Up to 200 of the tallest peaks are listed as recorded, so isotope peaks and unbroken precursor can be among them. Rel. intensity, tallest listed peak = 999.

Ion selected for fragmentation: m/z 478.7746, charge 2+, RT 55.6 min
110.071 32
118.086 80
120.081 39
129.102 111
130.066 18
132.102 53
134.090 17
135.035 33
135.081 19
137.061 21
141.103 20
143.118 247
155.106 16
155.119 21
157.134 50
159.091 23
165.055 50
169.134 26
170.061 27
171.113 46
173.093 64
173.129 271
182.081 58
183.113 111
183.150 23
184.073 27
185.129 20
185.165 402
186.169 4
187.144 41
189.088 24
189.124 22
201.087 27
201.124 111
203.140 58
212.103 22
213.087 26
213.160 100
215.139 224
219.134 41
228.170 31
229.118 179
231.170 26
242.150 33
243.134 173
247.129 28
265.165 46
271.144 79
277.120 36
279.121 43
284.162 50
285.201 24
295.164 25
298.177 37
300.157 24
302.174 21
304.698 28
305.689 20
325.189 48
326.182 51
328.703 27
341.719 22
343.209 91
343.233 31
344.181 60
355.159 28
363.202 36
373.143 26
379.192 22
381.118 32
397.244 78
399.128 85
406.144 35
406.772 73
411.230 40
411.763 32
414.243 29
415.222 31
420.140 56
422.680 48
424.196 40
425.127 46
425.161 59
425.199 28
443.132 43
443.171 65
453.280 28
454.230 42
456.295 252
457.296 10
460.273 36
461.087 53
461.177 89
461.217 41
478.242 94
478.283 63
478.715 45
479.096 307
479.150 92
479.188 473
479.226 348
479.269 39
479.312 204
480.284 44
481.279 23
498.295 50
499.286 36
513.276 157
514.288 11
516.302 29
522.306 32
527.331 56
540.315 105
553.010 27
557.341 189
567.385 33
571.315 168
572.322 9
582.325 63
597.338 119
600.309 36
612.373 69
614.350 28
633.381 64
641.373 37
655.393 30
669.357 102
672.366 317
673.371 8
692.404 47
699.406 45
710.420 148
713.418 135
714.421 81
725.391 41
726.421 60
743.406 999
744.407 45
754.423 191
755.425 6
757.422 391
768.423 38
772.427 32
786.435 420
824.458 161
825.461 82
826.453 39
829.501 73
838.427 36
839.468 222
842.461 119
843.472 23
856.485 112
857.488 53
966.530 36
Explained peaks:
- 118.086: y1
- 143.118: a2
- 171.113: b2
- 212.103: int GPG
- 229.118: y2-H2O
- 247.129: y2
- 300.157: int GLE
- 325.189: int GPGL
- 411.230: b9-H2O^2
- 514.288: y5
- 522.306: b6-H2O
- 540.315: b6
- 571.315: y6
- 572.322: y6 13C
- 597.338: b7
- 692.404: b8-H2O
- 699.406: y7
- 710.420: b8
- 768.423: y8-H2O
- 786.435: y8
- 839.468: b9
Proposed peptides:
1) GLSKGPGLEV 99%
Mods: none | Backbone bonds with an ion: 8 of 9 | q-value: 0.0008 | Protein match: FH1/FH2 domain-containing protein 1 (FHOD1, Q9Y613) | Protein positions: 1155-1164 | Precursor neutral mass: 955.535 Da | Residues whose order the peaks leave open: G1-L2

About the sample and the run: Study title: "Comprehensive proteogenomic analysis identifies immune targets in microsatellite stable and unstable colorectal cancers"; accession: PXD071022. In terms of species, the sample is from Homo sapiens. The sample: material: primary tumor tissue (large intestine); clinical group: mucinous adenocarcinoma; extract: HLA class I peptides (W6/32 immunoprecipitation). These peptides were analyzed without prior protease digestion. The data come from Orbitrap Ascend.